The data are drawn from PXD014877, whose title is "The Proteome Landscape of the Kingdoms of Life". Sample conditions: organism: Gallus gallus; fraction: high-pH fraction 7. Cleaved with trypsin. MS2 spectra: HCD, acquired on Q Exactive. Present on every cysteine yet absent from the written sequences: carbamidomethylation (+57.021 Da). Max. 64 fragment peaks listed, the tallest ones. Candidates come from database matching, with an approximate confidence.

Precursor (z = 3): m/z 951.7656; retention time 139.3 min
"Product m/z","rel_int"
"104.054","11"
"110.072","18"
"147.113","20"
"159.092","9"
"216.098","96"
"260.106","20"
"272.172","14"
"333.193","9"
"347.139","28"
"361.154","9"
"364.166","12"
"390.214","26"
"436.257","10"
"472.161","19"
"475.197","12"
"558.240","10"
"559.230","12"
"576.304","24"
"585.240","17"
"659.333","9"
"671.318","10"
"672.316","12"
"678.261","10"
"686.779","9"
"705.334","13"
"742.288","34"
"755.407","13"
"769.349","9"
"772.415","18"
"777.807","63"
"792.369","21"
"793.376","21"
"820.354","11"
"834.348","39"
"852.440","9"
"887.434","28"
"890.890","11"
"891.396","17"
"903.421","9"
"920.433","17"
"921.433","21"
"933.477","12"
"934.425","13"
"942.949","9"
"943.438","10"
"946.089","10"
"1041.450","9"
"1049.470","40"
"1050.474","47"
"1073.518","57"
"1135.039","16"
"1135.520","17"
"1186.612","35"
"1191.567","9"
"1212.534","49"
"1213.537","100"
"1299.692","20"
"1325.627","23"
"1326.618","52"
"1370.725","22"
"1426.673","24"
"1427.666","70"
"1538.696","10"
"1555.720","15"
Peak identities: immonium M (104.054); immonium H (110.072); immonium W (159.092); y2 (272.172); b4 (472.161); b5 (585.240); y5 (659.333); b12++ (678.261); b13++ (742.288); y6 (772.415); b14++ (777.807); b15++ (834.348); y7 (887.434); b16++ (890.890); b16++ 13C (891.396); p-NH3+++ (946.089); b18++ (1041.450); y8 (1073.518); y19++ (1135.039); y9 (1186.612); y20++ (1191.567); y10 (1299.692); y11 (1370.725)
Top candidate: SSCHICTAADDHQALIWDIQQMPR
Posterior probability: 90%
Also possible: none in contention
Formula: C119H185N37O39S3 | Calculated mass: 2852.2793 Da | Mass error: -1.5 ppm | Share of listed intensity explained: 34% | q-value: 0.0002 | Cleavage: one end was not made by the enzyme | Stretches of unproven order: S1-H4, C6-H12, Q20-M22, P23-R24